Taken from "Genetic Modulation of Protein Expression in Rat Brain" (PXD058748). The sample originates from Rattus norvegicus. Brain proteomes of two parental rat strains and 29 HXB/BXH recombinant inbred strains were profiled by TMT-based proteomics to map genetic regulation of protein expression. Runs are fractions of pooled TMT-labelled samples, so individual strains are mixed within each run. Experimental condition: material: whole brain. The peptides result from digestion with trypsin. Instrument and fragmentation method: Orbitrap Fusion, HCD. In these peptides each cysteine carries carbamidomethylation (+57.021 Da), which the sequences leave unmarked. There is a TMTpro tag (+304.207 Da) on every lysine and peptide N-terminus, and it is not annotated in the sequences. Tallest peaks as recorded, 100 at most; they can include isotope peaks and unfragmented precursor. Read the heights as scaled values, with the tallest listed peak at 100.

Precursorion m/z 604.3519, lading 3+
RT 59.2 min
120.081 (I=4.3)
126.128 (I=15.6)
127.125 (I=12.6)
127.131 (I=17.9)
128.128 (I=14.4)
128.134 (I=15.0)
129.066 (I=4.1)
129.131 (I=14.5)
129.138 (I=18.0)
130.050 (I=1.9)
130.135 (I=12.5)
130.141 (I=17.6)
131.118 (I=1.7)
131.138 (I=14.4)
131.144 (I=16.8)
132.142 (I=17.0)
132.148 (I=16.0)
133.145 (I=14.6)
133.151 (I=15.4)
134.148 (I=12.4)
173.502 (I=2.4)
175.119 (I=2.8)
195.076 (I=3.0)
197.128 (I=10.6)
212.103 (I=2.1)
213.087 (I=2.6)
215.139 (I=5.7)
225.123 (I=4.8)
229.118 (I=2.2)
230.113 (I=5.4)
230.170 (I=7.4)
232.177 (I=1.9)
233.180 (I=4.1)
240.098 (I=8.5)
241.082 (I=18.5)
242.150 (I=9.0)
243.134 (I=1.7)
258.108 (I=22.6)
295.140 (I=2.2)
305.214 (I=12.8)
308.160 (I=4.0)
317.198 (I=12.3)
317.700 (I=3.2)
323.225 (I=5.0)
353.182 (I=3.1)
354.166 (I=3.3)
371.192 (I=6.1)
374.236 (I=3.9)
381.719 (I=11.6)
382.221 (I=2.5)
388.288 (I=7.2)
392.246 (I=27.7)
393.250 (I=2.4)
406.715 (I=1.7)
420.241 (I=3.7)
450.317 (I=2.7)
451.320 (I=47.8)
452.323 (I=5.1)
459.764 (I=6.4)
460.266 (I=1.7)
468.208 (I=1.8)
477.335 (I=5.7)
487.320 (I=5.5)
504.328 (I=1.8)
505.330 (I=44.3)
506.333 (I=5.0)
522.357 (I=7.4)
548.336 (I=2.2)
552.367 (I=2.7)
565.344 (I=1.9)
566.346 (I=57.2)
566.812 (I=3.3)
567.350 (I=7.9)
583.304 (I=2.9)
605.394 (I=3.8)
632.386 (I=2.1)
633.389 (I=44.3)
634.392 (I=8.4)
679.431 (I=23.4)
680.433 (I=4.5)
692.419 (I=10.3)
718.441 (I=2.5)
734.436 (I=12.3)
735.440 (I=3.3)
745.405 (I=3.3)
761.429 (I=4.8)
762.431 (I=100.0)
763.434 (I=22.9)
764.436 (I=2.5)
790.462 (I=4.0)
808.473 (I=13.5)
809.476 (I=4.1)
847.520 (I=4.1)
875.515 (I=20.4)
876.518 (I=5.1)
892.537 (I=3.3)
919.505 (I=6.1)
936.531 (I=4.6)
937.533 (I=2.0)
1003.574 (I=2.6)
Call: SIQEIQELDK, confident, 99%
Modified residues: only the fixed ones | Monoisotopic mass: 1810.0333 Da | Precursor error: +0.3 ppm | Share of listed intensity explained: 82% | Measured neutral mass: 1810.034 Da | Residues the ladder does not order: none
Annotated peaks: 451.320 -> y1 | 566.346 -> y2 | 679.431 -> y3 | 808.473 -> y4 | 936.531 -> y5 | 392.246 -> b1 | 505.330 -> b2 | 633.389 -> b3 | 762.431 -> b4 | 875.515 -> b5 | 1003.574 -> b6 | 548.336 -> y2-18 | 790.462 -> y4-18 | 919.505 -> y5-17 | 459.764 -> y5-18^2+ | 487.320 -> b2-18 | 745.405 -> b4-17 | 477.335 -> a2 | 734.436 -> a4 | 847.520 -> a5 | 215.139 -> EI-28 internal | 225.123 -> EI-18 internal | 229.118 -> LD internal | 230.113 -> QE-28 internal | 240.098 -> QE-18 internal | 242.150 -> IQ internal | 243.134 -> EI internal | 258.108 -> QE internal | 353.182 -> IQE-18 internal | 371.192 -> IQE internal | 305.214 -> cleaved tag | 126.128 -> reporter ion | 127.125 -> reporter ion | 127.131 -> reporter ion | 128.128 -> reporter ion | 128.134 -> reporter ion | 129.131 -> reporter ion | 129.138 -> reporter ion | 130.135 -> reporter ion | 130.141 -> reporter ion | 131.138 -> reporter ion | 131.144 -> reporter ion | 132.142 -> reporter ion | 132.148 -> reporter ion | 133.145 -> reporter ion | 133.151 -> reporter ion | 134.148 -> reporter ion | 393.250 -> b1 iso1 | 452.323 -> y1 iso1 | 460.266 -> y5-18^2+ iso1 | 506.333 -> b2 iso1 | 567.350 -> y2 iso1 | 634.392 -> b3 iso1 | 680.433 -> y3 iso1 | 735.440 -> a4 iso1 | 763.434 -> b4 iso1 | 764.436 -> b4 iso2 | 809.476 -> y4 iso1 | 876.518 -> b5 iso1 | 937.533 -> y5 iso1